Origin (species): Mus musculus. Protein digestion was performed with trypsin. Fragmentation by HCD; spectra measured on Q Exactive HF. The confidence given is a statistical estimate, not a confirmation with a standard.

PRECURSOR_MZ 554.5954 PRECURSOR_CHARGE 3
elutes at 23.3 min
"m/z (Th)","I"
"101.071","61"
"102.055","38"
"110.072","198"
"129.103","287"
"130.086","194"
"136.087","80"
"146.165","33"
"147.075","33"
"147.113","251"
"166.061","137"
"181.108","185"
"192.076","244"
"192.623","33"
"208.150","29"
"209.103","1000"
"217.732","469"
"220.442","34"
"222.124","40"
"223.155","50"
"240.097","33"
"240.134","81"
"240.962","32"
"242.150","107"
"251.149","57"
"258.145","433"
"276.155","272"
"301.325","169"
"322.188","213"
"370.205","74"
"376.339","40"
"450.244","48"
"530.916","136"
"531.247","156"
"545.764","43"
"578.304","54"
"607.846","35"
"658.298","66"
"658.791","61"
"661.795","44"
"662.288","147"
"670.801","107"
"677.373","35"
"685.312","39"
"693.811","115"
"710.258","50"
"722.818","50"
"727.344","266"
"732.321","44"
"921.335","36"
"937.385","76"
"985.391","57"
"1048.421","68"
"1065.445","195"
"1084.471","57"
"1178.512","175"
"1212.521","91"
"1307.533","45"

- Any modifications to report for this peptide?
  No, nothing to report.

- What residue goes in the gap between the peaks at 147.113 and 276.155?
  Peak-to-peak difference 129.042; matches glutamate (E), residue mass 129.043.

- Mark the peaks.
  147.113: y1
276.155: y2
1084.471: y9
1212.521: y10
670.801: y11++
727.344: y12++
530.916: y13+++
209.103: b2
322.188: b3
450.244: b4
578.304: b5
677.373: b6
693.811: b12++
129.103: y1-H2O
130.086: y1-NH3
258.145: y2-H2O
661.795: y11-H2O++
662.288: y11-NH3++
545.764: b10-H2O++
181.108: a2
223.155: internal HI-CO
242.150: internal IQ
251.149: internal HI
370.205: internal IQQ
101.071: imm(Q)
102.055: imm(E)
110.072: imm(H)
531.247: y13+++ isotope

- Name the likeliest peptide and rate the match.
  AHIQQVGDRCYDEK, almost certain, 99%